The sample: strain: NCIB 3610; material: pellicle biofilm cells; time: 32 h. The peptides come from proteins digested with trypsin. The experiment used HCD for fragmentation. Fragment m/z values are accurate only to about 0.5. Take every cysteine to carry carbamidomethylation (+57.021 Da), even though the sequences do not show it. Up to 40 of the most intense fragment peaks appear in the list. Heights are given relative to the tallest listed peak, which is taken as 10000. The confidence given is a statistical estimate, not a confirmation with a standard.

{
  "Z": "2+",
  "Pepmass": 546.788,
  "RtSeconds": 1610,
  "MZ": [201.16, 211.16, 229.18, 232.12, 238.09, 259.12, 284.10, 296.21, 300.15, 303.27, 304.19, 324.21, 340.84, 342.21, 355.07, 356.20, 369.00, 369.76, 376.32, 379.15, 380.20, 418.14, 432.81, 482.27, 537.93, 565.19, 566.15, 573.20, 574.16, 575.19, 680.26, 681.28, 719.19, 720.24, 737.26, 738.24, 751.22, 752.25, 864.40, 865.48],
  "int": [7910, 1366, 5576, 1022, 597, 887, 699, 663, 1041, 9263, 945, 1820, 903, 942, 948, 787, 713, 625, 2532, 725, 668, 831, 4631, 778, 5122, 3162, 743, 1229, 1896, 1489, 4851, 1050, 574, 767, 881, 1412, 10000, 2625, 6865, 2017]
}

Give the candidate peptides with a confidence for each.
1. EVIADFDKR (confidence 0.99)

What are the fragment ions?
303.27 y2, 418.14 y3, 565.19 y4, 680.26 y5, 340.84 y5^2, 751.22 y6, 376.32 y6^2, 864.40 y7, 432.81 y7^2, 482.27 y8^2, 229.18 b2, 342.21 b3, 211.16 b2-H2O, 324.21 b3-H2O, 201.16 a2, 537.93 parent-H2O^2, 566.15 y4+i, 681.28 y5+i, 752.25 y6+i, 865.48 y7+i

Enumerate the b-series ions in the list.
b2 and b3.

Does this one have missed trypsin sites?
1 (after K8).

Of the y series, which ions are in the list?
y2, y3, y4, y5, y6, y7 and y8.

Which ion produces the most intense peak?
m/z 751.22 is labelled y6, which refers to the last 6 residues (ADFDKR), charge 1+.